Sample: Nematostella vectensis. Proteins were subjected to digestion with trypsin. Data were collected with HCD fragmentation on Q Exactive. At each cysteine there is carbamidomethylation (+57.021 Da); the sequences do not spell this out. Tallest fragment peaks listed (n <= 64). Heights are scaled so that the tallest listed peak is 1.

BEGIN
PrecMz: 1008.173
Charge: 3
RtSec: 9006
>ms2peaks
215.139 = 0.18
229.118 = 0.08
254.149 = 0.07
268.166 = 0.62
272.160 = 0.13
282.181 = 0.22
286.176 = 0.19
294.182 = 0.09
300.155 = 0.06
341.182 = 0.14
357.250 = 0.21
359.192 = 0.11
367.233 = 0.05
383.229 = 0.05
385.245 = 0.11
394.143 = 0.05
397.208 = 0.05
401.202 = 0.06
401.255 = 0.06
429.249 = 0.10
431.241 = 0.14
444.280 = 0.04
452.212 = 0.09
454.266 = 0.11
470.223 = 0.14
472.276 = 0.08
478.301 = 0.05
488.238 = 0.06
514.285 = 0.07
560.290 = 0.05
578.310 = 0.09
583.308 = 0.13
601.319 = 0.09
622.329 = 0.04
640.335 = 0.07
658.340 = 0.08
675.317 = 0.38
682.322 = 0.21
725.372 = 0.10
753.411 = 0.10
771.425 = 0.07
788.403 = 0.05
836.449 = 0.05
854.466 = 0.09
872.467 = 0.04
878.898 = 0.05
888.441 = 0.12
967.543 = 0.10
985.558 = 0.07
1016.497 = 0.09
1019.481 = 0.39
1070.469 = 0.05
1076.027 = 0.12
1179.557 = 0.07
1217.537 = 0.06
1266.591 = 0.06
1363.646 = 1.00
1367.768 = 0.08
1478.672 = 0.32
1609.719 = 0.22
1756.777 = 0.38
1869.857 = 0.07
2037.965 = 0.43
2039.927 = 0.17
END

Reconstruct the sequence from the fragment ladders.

Given a precursor m/z of 1008.173 and a charge of 3+, the neutral mass equals 3021.497 Da.

We read the y series from the C-terminus, starting from water plus a proton (19.018):
y2 294.182: +275.164 = a gap that fits F + K (order open)
y3 431.241: +137.059 = H
y4 578.310: +147.069 = F
y5 725.372: +147.062 = F
y6 888.441: +163.069 = Y
y7 1016.497: +128.056 = Q
y8 1179.557: +163.060 = Y
y9 1266.591: +87.034 = S
y10 1363.646: +97.055 = P
y11 1478.672: +115.026 = D
y12 1609.719: +131.047 = M
y13 1756.777: +147.058 = F
y14 1869.857: +113.080 = L/I
y16 2037.965: +168.108 = a gap that fits A + P (order open)
From the last y ion to the intact peptide (MH+): 984.54 = unidentified residues

b series, N-terminal residue first, counted from a proton (1.007):
b2 215.139: +214.132 = a gap that fits L/I + T (order open)
b3 286.176: +71.037 = A
b4 385.245: +99.069 = V
b5 514.285: +129.040 = E
b6 601.319: +87.034 = S
b7 658.340: +57.021 = G
b8 771.425: +113.085 = L/I
b9 872.467: +101.042 = T
b10 985.558: +113.091 = L/I

These singly charged ions give only part of the sequence: [214.132 Da]AVESGLTL[168.108 Da]LFMDPSYQYFFH[275.164 Da]. L = Leu or Ile.

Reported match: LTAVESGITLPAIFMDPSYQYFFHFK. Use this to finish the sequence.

214.132 Da is LT, whose residues add up to 214.132.
168.108 Da is PA, whose residues add up to 168.090.
275.164 Da is FK, whose residues add up to 275.163.
Peptide mass: 3021.499 Da (calculated).

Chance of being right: 99%
Fragment assignments: 294.182 y2 | 431.241 y3 | 578.310 y4 | 725.372 y5 | 888.441 y6 | 1016.497 y7 | 1179.557 y8 | 1266.591 y9 | 1363.646 y10 | 682.322 y10++ | 1478.672 y11 | 1609.719 y12 | 1756.777 y13 | 878.898 y13++ | 1869.857 y14 | 2037.965 y16 | 1019.481 y16++ | 1076.027 y17++ | 215.139 b2 | 286.176 b3 | 385.245 b4 | 514.285 b5 | 601.319 b6 | 658.340 b7 | 771.425 b8 | 872.467 b9 | 985.558 b10 | 268.166 b3-H2O | 367.233 b4-H2O | 583.308 b6-H2O | 640.335 b7-H2O | 753.411 b8-H2O | 854.466 b9-H2O | 967.543 b10-H2O | 357.250 a4 | 229.118 internal-VE | 254.149 internal-TAV-H2O | 272.160 internal-TAV | 282.181 internal-LPA | 300.155 internal-AVE | 359.192 internal-SGIT | 383.229 internal-TLPA | 394.143 internal-FMD | 401.202 internal-TAVE | 429.249 internal-PAIF | 560.290 internal-PAIFM | 675.317 internal-PAIFMD